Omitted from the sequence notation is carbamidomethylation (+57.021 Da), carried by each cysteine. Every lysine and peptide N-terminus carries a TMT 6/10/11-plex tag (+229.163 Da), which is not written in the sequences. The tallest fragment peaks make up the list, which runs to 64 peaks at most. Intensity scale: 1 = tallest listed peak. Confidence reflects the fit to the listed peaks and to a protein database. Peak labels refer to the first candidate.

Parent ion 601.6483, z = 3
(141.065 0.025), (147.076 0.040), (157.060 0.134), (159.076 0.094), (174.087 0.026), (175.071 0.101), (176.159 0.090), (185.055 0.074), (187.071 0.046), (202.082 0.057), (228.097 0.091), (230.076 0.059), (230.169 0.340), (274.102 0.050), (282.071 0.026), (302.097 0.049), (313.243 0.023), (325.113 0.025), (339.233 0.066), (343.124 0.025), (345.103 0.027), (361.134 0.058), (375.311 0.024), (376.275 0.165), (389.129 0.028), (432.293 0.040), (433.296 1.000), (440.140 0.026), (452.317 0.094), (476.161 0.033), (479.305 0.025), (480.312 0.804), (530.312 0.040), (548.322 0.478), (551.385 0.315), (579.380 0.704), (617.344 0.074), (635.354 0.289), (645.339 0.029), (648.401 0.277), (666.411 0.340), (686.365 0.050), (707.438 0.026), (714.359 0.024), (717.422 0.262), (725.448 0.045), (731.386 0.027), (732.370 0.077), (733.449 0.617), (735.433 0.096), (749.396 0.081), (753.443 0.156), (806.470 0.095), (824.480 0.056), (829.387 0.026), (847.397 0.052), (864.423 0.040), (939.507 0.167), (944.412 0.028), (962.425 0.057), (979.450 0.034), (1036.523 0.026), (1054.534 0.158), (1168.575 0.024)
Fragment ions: 141.065 -> int. SA-H2O, 147.076 -> int. SS-CO, 157.060 -> int. SS-H2O, 159.076 -> int. SA, 174.087 -> int. NS-CO, 175.071 -> int. SS, 187.071 -> int. AD, 202.082 -> int. NS, 230.076 -> int. DN, 230.169 -> intact tag, 274.102 -> int. SAD, 302.097 -> int. ADD, 339.233 -> a1+, 345.103 -> int. DDN, 361.134 -> int. SSAD, 376.275 -> y1+, 389.129 -> int. SADD, 433.296 -> y2+, 452.317 -> a2+, 480.312 -> b2+, 530.312 -> y3-H2O+, 548.322 -> y3+, 551.385 -> a3+, 579.380 -> b3+, 617.344 -> y4-H2O+, 635.354 -> y4+, 648.401 -> b4-H2O+, 666.411 -> b4+, 725.448 -> a5+, 731.386 -> y5-H2O+, 732.370 -> y5-NH3+, 735.433 -> b5-H2O+, 749.396 -> y5+, 753.443 -> b5+, 806.470 -> b6-H2O+, 824.480 -> b6+, 847.397 -> y6-NH3+, 864.423 -> y6+, 939.507 -> b7+, 962.425 -> y7-NH3+, 979.450 -> y7+, 1036.523 -> b8-H2O+, 1054.534 -> b8+, 1168.575 -> b9+
Possible sequences: {"HLVSSADDNSDGK": "99%"}
Modifications: only the fixed ones
Chemical formula: C69[13C]8H125N19[15N]2O28
Theoretical neutral mass: 1801.9212 Da
Source protein: Reticulocalbin-3 (NEMVEDRAFT_v1g190767, A7SKE6)
Residues the ladder does not order: H1-L2

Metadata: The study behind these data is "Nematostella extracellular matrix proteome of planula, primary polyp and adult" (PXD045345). Sample species: Nematostella vectensis. The protease used was trypsin. Instrument for these spectra: Q Exactive.